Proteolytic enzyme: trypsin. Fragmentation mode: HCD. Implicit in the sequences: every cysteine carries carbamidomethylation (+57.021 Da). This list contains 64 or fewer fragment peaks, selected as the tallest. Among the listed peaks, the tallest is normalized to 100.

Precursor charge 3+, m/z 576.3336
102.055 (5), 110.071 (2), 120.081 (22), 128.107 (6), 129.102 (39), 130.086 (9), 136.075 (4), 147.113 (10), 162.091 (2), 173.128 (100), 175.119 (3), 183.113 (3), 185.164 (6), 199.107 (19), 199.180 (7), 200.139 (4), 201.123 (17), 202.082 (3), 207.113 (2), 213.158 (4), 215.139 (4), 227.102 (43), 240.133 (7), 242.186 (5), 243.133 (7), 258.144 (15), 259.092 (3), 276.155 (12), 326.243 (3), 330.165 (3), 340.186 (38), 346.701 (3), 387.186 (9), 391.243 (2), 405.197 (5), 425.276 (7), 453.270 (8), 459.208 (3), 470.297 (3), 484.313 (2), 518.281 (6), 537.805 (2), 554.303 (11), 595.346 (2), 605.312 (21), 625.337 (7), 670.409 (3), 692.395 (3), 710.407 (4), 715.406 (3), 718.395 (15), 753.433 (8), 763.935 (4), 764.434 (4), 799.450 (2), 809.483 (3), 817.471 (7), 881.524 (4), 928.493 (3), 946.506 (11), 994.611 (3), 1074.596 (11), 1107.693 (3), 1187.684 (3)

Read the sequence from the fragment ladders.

The uncharged mass of the precursor at m/z 576.3336 (3+) is 1725.979 Da.

In the y series, reading runs from the C-terminus and begins at water plus a proton (19.018):
y1 147.113: +128.095 = K
y2 276.155: +129.042 = E
y3 405.197: +129.042 = E
y4 518.281: +113.084 = L/I
y5 605.312: +87.031 = S
y6 718.395: +113.083 = L/I
y7 817.471: +99.076 = V
y8 946.506: +129.035 = E
y9 1074.596: +128.090 = K
y10 1187.684: +113.088 = L/I
Step from the last y ion to MH+: 539.30 = an unresolved gap

Together the steps give [539.30 Da]LKEVLSLEEK, with each open stretch written as its mass. L is written for L/I.

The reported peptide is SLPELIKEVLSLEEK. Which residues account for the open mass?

539.30 Da is SLPEL, whose residues add up to 539.296.
Peptide mass: 1725.976 Da (calculated).

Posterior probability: 0.99
Fragment ions: 102.055 is E immonium, 129.102 is y(1)-18, 130.086 is y(1)-17, 147.113 is y(1), 173.128 is a(2), 183.113 is b(2)-18, 185.164 is int. VL-28, 199.107 is int. PE-28, 201.123 is b(2), 213.158 is int. VL, 215.139 is int. EL-28, 227.102 is int. PE, 242.186 is int. IK, 243.133 is int. EL, 258.144 is y(2)-18, 259.092 is int. EE, 276.155 is y(2), 330.165 is int. SLE, 340.186 is int. LPE, 387.186 is y(3)-18, 391.243 is b(7)(2+), 405.197 is y(3), 453.270 is int. LPEL, 459.208 is int. SLEE, 470.297 is int. IKEV, 484.313 is int. ELIK, 518.281 is y(4), 537.805 is y(9)(2+), 605.312 is y(5), 710.407 is int. PELIKE, 715.406 is y(12)(2+), 718.395 is y(6), 763.935 is y(13)(2+), 764.434 is y(13)(2+) isotope, 799.450 is y(7)-18, 817.471 is y(7), 928.493 is y(8)-18, 946.506 is y(8), 1074.596 is y(9), 1187.684 is y(10)